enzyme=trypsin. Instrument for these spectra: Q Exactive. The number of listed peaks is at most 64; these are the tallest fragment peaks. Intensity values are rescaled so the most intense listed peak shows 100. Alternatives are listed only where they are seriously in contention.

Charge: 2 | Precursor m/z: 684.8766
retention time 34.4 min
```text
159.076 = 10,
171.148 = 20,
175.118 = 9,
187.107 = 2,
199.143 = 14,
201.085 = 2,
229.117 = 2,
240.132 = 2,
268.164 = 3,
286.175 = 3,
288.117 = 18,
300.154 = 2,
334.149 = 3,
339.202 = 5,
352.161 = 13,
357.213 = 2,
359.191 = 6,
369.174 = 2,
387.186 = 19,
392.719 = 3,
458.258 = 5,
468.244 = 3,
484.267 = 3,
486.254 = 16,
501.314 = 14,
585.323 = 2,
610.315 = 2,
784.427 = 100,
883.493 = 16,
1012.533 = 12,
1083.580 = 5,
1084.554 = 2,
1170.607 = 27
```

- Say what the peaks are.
  175.12: y1; 501.31: y4; 784.43: y7; 392.72: y7(2+); 883.49: y8; 1012.53: y9; 1083.58: y10; 1170.61: y11; 199.14: b2; 286.18: b3; 357.21: b4; 486.25: b5; 585.32: b6; 268.16: b3-H2O; 339.20: b4-H2O; 468.24: b5-H2O; 171.15: a2; 458.26: a5; 159.08: internal-SA; 187.11: internal-VS; 201.09: internal-AE; 229.12: internal-EV; 288.12: internal-SAE; 300.15: internal-AEV; 387.19: internal-VSAE; 610.32: internal-PGEPTK

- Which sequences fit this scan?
  #1 VVSAEVPGEPTKR 99%

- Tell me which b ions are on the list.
  b2, b3, b4, b5 and b6.

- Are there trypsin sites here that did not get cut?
  1: after K12.

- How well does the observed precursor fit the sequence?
  Calc. m/z 684.8777, error -1.6 ppm.

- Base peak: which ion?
  For m/z 784.427, the assignment is y7: the last 7 residues (PGEPTKR), charge 1+.